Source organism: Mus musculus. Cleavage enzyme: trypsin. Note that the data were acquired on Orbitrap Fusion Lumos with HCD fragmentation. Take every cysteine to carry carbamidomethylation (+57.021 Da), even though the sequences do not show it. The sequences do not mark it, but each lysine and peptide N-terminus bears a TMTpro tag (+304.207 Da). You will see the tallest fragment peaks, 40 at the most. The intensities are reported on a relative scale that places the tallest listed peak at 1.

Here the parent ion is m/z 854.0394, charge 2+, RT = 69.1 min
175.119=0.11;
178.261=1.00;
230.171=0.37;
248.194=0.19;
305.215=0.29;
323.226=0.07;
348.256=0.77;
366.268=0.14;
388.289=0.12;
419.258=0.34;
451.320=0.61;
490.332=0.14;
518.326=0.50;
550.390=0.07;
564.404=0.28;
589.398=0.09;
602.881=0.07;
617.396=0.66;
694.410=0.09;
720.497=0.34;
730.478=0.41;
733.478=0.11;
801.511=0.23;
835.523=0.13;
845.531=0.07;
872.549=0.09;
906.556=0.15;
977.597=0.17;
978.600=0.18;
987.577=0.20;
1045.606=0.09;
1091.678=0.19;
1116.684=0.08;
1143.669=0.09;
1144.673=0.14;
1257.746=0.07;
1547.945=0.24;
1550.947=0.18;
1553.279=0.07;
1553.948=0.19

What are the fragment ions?
451.320: y1 +K, 564.404: y2 +L, 720.497: y4 +GV, 835.523: y5 +D, 906.556: y6 +A, 977.597: y7 +A, 419.258: b1 +N, 518.326: b2 +V, 617.396: b3 +V, 730.478: b4 +I, 801.511: b5 +A, 872.549: b6 +A, 987.577: b7 +D, 1143.669: b9 +GV, 490.332: a2, 589.398: a3, 845.531: prec-NH3++, 305.215: cleaved tag, 978.600: y7 iso1

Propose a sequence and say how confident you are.
NVVIAADGVLK (prob. 0.99)

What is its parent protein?
Mitogen-activated protein kinase kinase kinase 20 (Map3k20, Q9ESL4), residues 138 to 148.

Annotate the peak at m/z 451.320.
That peak, m/z 451.320, is y1: the last residue (K), charge 1+.

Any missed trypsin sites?
Zero.